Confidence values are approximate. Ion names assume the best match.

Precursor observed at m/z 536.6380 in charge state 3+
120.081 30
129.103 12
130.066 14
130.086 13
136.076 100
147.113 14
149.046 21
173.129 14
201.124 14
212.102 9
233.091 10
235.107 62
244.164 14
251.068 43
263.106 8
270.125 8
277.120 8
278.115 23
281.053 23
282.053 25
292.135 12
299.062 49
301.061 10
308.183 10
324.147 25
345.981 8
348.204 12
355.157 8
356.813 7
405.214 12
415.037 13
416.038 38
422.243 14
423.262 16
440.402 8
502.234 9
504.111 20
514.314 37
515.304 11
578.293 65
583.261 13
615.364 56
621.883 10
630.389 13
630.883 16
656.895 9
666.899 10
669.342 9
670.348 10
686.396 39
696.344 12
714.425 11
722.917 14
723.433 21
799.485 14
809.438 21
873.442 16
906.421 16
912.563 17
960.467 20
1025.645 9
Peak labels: 129.103 y1-H2O | 130.086 y1-NH3 | 136.076 Y immonium | 147.113 y1 | 244.164 y2 | 278.115 b2 | 292.135 b5²⁺ | 308.183 y6²⁺ | 348.204 internal PHI | 405.214 b7²⁺ | 514.314 y5 | 583.261 b5 | 615.364 y6 | 630.389 y12²⁺ | 656.895 y13-H2O²⁺ | 686.396 y7 | 696.344 b6 | 722.917 y14²⁺ | 799.485 y8 | 809.438 b7 | 912.563 y9 | 1025.645 y10
Ranking:
1. YNAPHILIATGGRPK, 0.99
Calculated monoisotopic mass: 1606.8944 Da; Mass error: -1.4 ppm; Explained intensity: 39%; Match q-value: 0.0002; Source protein: Glutathione reductase (AO090005001092, Q2UQV0); Location: 140-154; Species: Aspergillus oryzae

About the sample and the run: Organisms in this study: Lathyrus oleraceus and Aspergillus oryzae RIB40. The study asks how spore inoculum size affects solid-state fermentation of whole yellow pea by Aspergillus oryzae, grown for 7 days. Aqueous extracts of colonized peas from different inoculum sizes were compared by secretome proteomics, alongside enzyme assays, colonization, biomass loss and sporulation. The sample: material: aqueous extract of colonized pea; time: 7 days; medium: whole yellow pea (solid-state fermentation). Proteins were subjected to digestion with trypsin. Measured on Orbitrap Exploris 480.